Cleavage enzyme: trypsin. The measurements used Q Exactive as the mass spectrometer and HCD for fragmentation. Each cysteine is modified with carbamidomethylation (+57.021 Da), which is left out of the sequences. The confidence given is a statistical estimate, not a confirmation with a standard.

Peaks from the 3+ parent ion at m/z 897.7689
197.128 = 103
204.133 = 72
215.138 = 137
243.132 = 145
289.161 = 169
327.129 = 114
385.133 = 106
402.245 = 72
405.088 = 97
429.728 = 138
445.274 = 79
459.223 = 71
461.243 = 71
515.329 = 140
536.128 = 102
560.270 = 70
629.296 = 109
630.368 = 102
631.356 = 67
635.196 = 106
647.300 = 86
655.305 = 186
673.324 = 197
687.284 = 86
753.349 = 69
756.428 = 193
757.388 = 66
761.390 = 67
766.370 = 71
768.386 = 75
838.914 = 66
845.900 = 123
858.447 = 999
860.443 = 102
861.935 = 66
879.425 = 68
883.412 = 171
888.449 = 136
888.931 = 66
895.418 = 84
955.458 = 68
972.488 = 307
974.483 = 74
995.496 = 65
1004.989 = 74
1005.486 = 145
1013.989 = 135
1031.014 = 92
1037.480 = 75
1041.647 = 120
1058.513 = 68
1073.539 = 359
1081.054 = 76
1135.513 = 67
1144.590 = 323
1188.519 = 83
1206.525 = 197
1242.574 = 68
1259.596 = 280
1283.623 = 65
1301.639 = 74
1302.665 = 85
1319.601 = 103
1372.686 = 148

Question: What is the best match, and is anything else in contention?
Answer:
* EIFSTSPGGDSGAILDATNPMDLINR (secure, 99%)

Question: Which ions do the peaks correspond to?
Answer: 215.138 a2, 243.132 b2, 289.161 y2, 327.129 internal PGGD, 402.245 y3, 429.728 y7^2, 459.223 b4-18, 515.329 y4, 560.270 b5-18, 647.300 b6-18, 761.390 y6, 858.447 y7, 955.458 y8-17, 972.488 y8, 1004.989 y20-18^2, 1005.486 y20-17^2, 1013.989 y20^2, 1073.539 y9, 1144.590 y10, 1188.519 b13-18, 1206.525 b13, 1242.574 y11-17, 1259.596 y11, 1319.601 b14, 1372.686 y12

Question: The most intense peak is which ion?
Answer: It is y7 at m/z 858.447: the last 7 residues (PMDLINR), charge 1+.

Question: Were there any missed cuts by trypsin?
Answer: Missed sites: 0.

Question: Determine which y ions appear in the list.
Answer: y2, y3, y4, y6, y7, y8, y9, y10, y11, y12 and y20.

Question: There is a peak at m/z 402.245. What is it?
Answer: m/z 402.245 = y3; the last 3 residues (INR), charge 1+.